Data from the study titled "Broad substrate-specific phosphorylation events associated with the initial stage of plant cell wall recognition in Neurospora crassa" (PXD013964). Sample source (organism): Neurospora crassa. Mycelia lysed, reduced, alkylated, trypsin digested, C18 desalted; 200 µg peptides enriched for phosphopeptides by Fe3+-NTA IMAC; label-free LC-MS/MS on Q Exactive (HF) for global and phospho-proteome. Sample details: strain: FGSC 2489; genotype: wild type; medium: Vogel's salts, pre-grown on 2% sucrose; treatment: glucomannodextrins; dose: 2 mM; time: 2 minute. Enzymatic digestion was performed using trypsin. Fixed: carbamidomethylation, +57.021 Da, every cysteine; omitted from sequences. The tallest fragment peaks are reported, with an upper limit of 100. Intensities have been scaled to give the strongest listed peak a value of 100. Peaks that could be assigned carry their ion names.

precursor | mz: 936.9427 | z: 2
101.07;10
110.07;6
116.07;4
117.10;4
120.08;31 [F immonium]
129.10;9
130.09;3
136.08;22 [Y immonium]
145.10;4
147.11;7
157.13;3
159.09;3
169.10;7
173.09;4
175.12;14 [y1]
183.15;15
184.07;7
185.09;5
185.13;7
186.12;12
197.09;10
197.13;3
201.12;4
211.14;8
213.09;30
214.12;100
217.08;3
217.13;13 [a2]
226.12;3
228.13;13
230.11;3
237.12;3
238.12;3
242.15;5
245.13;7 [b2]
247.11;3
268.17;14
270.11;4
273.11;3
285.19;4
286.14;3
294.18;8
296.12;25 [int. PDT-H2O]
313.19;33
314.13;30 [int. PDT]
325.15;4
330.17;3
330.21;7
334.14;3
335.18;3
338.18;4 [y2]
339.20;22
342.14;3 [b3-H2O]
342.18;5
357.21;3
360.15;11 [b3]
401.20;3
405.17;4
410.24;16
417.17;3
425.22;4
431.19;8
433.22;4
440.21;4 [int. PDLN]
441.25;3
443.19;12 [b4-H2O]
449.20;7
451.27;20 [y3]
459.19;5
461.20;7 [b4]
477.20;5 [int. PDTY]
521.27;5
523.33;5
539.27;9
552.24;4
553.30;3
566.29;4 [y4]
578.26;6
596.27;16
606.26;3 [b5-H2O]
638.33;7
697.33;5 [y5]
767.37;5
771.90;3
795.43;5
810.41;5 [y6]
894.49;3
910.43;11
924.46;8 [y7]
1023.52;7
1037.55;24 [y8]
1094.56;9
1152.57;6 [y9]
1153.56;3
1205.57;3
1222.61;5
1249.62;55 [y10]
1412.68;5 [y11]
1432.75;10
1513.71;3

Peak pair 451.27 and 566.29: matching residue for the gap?
The spacing comes out at 115.02. That corresponds to aspartate (D), residue mass 115.03.

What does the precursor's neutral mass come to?
It comes to 1871.871 Da, via (m/z − 1.00728) × 2.

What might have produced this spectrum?
FPDTYPDLNLMDLYR
Assignment confidence: near certain

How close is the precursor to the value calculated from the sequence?
Compared with the calculated m/z (936.9455), the error amounts to -3.0 ppm.